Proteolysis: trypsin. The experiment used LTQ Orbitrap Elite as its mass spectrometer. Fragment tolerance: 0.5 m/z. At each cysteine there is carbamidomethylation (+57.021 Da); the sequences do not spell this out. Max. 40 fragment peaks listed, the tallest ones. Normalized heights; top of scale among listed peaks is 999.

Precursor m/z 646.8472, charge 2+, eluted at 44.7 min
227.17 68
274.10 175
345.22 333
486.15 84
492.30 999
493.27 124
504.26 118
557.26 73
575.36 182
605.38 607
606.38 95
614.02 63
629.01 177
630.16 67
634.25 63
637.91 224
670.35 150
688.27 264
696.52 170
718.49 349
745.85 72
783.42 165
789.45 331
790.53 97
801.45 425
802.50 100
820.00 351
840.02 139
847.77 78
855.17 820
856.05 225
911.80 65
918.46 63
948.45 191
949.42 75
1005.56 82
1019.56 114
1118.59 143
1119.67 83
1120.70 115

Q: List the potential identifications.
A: ATDSEALIFAVR
Conf.: very high, 99%

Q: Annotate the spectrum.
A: y2 = 274.10; y3 = 345.22; b5-H2O = 486.15; y4 = 492.30; y4 isotope = 493.27; b5 = 504.26; b6-H2O = 557.26; b6 = 575.36; y5 = 605.38; y5 isotope = 606.38; precursor-H2O²⁺ = 637.91; b7-H2O = 670.35; b7 = 688.27; y6 = 718.49; b8-H2O = 783.42; y7 = 789.45; y7 isotope = 790.53; b8 = 801.45; b8 isotope = 802.50; y8 = 918.46; b9 = 948.45; b9 isotope = 949.42; y9 = 1005.56; b10 = 1019.56; b11 = 1118.59; b11 isotope = 1119.67; y10 = 1120.70

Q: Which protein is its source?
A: SET domain-containing protein (Tb10.70.6910, Q38CC2), residues 398 to 409.